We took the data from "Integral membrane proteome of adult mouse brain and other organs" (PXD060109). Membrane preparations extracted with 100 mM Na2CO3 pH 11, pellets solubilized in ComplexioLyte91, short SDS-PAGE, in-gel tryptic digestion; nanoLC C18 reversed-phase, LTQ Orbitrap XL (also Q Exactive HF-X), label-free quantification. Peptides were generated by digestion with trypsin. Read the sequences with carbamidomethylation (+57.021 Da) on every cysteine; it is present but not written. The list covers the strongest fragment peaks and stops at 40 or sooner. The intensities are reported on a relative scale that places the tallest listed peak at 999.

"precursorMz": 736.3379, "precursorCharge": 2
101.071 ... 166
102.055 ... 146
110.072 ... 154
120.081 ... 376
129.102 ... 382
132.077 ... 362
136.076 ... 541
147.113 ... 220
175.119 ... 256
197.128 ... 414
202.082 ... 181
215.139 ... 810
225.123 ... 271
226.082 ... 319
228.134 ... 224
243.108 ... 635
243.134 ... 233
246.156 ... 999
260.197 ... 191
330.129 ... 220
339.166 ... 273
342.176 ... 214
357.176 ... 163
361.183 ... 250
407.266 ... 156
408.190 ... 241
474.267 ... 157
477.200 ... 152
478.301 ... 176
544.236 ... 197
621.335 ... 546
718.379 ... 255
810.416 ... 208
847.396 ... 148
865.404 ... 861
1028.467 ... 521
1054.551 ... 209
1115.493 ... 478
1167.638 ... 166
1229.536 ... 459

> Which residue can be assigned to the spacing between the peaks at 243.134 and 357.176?
The match is asparagine (N): gap 114.042, residue mass 114.043.

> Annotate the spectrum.
y1 +R = 175.119, y2 +A = 246.156, y3 +D = 361.183, y4 +L = 474.267, y5 +F = 621.335, y7 +ED = 865.404, y8 +Y = 1028.467, y9 +S = 1115.493, y10 +N = 1229.536, b2 +EL = 243.134, b3 +N = 357.176, y7-H2O = 847.396, b2-H2O = 225.123, b3-H2O = 339.166, a1 = 102.055, a2 = 215.139, NS internal = 202.082, LN internal = 228.134, F immonium = 120.081, Y immonium = 136.076

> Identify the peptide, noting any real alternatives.
ELNSYEDFLDAR (confidence 99%)

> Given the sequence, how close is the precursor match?
Since the calculated m/z is 736.3386, the error works out to -1.0 ppm.

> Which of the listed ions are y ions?
y1, y2, y3, y4, y5, y7, y8, y9 and y10.